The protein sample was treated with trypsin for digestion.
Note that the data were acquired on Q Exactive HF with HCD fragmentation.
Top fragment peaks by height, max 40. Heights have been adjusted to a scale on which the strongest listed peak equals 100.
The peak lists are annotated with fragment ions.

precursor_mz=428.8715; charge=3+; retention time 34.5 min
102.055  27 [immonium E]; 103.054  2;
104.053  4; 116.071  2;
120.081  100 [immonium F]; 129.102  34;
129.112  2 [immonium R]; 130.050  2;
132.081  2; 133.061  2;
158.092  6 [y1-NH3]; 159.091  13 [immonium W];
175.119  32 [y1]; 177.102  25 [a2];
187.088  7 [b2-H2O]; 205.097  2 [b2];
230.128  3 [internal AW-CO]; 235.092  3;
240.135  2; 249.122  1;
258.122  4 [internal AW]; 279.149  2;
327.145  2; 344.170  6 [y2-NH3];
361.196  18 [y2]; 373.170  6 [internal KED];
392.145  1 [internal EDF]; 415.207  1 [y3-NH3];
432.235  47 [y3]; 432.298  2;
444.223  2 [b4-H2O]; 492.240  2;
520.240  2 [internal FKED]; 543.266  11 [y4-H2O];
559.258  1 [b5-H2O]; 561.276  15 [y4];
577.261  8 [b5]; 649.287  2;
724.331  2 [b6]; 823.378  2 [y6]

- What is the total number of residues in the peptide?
  It has 10 residues.

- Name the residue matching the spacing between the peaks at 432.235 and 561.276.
  It works out to 129.041, which fits glutamate (E) (residue mass 129.043).

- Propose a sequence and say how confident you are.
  {"GFKEDFEAWR": "99%"}

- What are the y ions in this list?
  y1, y2, y3, y4 and y6.